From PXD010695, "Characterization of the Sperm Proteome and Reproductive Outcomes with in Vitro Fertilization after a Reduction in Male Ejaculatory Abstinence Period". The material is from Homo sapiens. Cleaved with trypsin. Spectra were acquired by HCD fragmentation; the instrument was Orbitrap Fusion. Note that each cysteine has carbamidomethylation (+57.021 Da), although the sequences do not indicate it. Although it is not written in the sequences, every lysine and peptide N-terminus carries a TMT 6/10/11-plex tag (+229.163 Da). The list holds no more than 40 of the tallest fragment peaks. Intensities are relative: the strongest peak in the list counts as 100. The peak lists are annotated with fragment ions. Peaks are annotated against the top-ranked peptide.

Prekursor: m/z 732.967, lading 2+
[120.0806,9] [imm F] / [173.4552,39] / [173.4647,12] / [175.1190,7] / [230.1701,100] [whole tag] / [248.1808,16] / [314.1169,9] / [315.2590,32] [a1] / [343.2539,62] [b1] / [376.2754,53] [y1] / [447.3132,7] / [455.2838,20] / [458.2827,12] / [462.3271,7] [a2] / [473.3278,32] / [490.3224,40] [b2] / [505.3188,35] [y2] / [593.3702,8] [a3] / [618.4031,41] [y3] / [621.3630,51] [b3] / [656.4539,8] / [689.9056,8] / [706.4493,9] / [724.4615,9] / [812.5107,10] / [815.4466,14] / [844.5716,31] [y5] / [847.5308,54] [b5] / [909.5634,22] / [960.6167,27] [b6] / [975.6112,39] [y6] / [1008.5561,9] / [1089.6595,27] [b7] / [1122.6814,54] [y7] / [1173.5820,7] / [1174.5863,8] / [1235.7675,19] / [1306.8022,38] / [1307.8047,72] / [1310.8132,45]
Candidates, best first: {"LFMLLLEK": "99%"}
Elemental formula: C65[13C]8H123N11[15N]2O15S; Share of listed intensity explained: 61%; Backbone bonds with an ion: 6 of 7; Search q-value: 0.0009; From protein: DNA damage-binding protein 1 (DDB1, Q16531); Precursor neutral mass: 1463.919 Da; Order not fixed by the main ion series: none